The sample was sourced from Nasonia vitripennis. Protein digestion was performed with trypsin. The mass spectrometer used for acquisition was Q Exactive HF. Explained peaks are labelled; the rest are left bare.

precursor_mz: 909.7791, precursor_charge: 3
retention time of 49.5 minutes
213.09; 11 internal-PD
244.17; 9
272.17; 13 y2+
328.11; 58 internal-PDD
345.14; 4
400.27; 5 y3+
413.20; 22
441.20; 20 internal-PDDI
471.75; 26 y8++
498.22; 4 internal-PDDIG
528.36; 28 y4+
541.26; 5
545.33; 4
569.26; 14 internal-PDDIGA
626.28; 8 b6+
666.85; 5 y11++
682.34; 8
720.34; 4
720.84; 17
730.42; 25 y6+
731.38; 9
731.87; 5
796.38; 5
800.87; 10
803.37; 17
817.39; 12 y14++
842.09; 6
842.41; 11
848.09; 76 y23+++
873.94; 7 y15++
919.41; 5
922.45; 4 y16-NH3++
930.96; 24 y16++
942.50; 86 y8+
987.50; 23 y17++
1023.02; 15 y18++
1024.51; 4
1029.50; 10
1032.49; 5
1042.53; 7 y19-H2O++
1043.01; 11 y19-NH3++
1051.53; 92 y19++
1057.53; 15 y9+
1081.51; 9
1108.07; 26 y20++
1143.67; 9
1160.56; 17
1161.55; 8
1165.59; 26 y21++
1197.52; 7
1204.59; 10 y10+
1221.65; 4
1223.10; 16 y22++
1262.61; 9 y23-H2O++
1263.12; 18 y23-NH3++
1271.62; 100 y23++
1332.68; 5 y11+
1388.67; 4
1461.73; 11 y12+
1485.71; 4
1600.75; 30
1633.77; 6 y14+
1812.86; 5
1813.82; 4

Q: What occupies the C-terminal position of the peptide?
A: The residue is arginine (R).

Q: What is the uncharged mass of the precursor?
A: Taking the proton mass 1.00728 off the m/z and then multiplying by 3 gives 2726.315 Da.

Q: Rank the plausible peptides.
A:
* GQPDDIGAINLGDEKFDPDSDKKPR	99%